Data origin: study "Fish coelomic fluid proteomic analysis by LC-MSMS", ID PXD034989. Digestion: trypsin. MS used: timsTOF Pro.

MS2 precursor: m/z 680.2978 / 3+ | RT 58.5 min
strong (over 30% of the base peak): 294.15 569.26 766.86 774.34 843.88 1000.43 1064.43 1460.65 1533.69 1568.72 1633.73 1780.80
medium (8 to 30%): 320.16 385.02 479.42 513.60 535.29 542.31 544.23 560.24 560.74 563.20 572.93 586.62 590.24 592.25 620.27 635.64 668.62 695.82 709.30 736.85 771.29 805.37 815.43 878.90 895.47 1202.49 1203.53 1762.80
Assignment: EEFTAFLHPEEYDHM(ox)K (0.90)
Chemical formula: C92H127N21O30S; Monoisotopic mass: 2037.8778 Da; Matched intensity: 36%; Bond coverage: 5 of 15; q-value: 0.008; Order not fixed by the main ion series: T4-H8, P9-E11, Y12-H14, M15-K16
Ion assignments:
m/z 294.15: y2
m/z 320.16: internal FTA
m/z 560.24: b5-H2O
m/z 592.25: y9-H2O++
m/z 709.30: y5
m/z 771.29: internal PEEYDH
m/z 774.34: y6-CH4SO
m/z 1000.43: y8-CH4SO
m/z 1064.43: y8
m/z 1633.73: y13
m/z 1762.80: y14-H2O
m/z 1780.80: y14